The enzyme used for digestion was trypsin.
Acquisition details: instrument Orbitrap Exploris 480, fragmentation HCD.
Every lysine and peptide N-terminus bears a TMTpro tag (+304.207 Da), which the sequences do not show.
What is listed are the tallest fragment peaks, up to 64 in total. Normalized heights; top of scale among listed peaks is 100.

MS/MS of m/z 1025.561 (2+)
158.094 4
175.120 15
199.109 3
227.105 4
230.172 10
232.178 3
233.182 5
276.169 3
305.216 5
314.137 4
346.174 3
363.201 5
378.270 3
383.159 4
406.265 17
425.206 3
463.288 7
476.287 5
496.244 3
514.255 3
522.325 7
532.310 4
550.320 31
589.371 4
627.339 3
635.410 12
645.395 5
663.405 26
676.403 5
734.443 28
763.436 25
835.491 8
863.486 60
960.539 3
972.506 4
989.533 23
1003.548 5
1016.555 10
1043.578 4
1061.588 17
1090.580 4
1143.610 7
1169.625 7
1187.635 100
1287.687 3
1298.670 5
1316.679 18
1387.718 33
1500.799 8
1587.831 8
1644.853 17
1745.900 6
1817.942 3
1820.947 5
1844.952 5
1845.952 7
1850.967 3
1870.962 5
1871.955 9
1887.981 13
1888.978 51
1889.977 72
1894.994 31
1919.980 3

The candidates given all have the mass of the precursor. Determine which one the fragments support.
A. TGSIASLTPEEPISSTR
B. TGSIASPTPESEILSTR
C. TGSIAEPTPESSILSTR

C = TGSIAEPTPESSILSTR. Matched b and y ions: 13 for A, 15 for B and 24 for C.

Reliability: high, 99%
Peak annotations: y1-NH3 (158.094); y1 (175.120); int. PT (199.109); int. EP (227.105); y2 (276.169); tag ion (305.216); int. PES (314.137); y3-NH3 (346.174); y3 (363.201); a1 (378.270); b1 (406.265); int. EPTP (425.206); b2 (463.288); y4 (476.287); int. PESSI (514.255); a3 (522.325); b3-H2O (532.310); b3 (550.320); y5 (589.371); int. PESSIL (627.339); a4 (635.410); b4-H2O (645.395); b4 (663.405); y6 (676.403); b5 (734.443); y7 (763.436); a6 (835.491); b6 (863.486); b7 (960.539); y9-NH3 (972.506); y9 (989.533); precursor-H2O++ (1016.555); b8-H2O (1043.578); b8 (1061.588); y10 (1090.580); y11-H2O (1169.625); y11 (1187.635); b10 (1287.687); y12-H2O (1298.670); y12 (1316.679); y13 (1387.718); y14 (1500.799); y15 (1587.831); y16 (1644.853)